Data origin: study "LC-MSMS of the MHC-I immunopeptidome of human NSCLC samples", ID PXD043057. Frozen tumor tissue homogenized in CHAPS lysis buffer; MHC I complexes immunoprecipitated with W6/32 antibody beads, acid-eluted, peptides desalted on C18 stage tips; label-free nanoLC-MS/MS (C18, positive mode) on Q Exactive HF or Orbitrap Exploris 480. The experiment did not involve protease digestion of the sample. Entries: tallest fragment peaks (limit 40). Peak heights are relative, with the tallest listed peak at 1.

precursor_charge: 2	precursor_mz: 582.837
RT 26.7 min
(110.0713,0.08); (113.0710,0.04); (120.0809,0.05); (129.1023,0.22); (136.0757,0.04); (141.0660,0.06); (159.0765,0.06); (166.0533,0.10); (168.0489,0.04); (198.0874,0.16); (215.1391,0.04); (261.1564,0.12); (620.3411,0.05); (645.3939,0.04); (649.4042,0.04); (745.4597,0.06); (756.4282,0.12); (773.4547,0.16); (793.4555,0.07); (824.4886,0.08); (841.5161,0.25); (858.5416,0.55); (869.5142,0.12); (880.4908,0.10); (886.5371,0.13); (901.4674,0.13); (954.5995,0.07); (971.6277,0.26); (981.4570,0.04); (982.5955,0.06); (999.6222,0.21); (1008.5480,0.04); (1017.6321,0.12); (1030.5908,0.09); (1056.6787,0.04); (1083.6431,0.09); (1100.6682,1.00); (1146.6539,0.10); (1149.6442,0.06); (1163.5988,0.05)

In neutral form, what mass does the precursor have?
1163.659 Da, from (m/z − 1.00728) × 2.

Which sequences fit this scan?
RRFKGQILM(ox), probability 0.99

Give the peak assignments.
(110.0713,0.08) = ?; (113.0710,0.04) = ?; (120.0809,0.05) = immonium F; (129.1023,0.22) = ?; (136.0757,0.04) = ?; (141.0660,0.06) = ?; (159.0765,0.06) = ?; (166.0533,0.10) = y1+; (168.0489,0.04) = ?; (198.0874,0.16) = ?; (215.1391,0.04) = y2-CH4SO+; (261.1564,0.12) = ?; (620.3411,0.05) = ?; (645.3939,0.04) = b5+; (649.4042,0.04) = ?; (745.4597,0.06) = a6+; (756.4282,0.12) = b6-NH3+; (773.4547,0.16) = b6+; (793.4555,0.07) = ?; (824.4886,0.08) = ?; (841.5161,0.25) = ?; (858.5416,0.55) = a7+; (869.5142,0.12) = b7-NH3+; (880.4908,0.10) = ?; (886.5371,0.13) = b7+; (901.4674,0.13) = ?; (954.5995,0.07) = ?; (971.6277,0.26) = a8+; (981.4570,0.04) = ?; (982.5955,0.06) = b8-NH3+; (999.6222,0.21) = b8+; (1008.5480,0.04) = ?; (1017.6321,0.12) = ?; (1030.5908,0.09) = ?; (1056.6787,0.04) = ?; (1083.6431,0.09) = ?; (1100.6682,1.00) = ?; (1146.6539,0.10) = ?; (1149.6442,0.06) = ?; (1163.5988,0.05) = ?